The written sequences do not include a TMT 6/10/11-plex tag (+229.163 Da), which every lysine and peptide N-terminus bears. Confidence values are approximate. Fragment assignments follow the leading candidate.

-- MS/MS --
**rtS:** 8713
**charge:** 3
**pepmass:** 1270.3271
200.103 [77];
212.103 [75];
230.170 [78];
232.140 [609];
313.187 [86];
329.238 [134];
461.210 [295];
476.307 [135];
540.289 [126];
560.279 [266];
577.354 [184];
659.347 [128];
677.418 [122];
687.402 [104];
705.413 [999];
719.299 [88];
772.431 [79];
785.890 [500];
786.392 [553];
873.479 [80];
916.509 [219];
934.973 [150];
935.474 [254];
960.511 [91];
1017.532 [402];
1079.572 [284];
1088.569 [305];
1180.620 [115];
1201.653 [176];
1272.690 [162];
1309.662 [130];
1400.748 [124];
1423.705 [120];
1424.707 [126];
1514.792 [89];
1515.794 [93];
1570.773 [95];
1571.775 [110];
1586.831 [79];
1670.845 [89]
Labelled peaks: 232.140 [y2 +GR], 461.210 [y5 +GGD], 560.279 [y6 +V], 659.347 [y7 +V], 772.431 [y8 +L], 873.479 [y9 +T], 960.511 [y10 +S], 1017.532 [y11 +G], 1088.569 [y12 +A], 1201.653 [y13 +L], 1272.690 [y14 +A], 1400.748 [y16 +GA], 1514.792 [y17 +N], 329.238 [b1 +V], 476.307 [b2 +F], 577.354 [b3 +T], 705.413 [b4 +Q], 916.509 [b6 +PN], 1079.572 [b7 +Y], 1180.620 [b8 +T], 1309.662 [b9 +E], 1423.705 [b10 +N], 1570.773 [b11 +F], 687.402 [b4-H2O], 677.418 [a4], 200.103 [internal-QA], 212.103 [internal-PN], 313.187 [internal-QAI], 719.299 [internal-PNYTEN], 230.170 [whole tag], 1424.707 [b10 isotope], 1515.794 [y17 isotope], 1571.775 [b11 isotope]
Top hit: VFTQPNYTENFVQAILEANGAALAGSTLVVGGDGR 0.99
Formula: C166[13C]4H267N44[15N]O54
Theoretical neutral mass: 3807.9635 Da
Bonds covered: 23 of 34
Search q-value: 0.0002
Taxon: Drosophila melanogaster
Neutral mass: 3807.959 Da
Order taken from the database: P5-N6, V12-A18, G20-A21, G31-D33, G34-R35

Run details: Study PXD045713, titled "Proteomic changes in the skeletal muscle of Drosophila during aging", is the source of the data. Organism: Drosophila melanogaster. Sample details: run type: fraction series; strain: w1118; material: thorax (skeletal muscle), male; mixed conditions: age 1 week and 8 weeks; fraction: 13. Proteolysis: trypsin. Instrument = Orbitrap Fusion; fragmentation = HCD.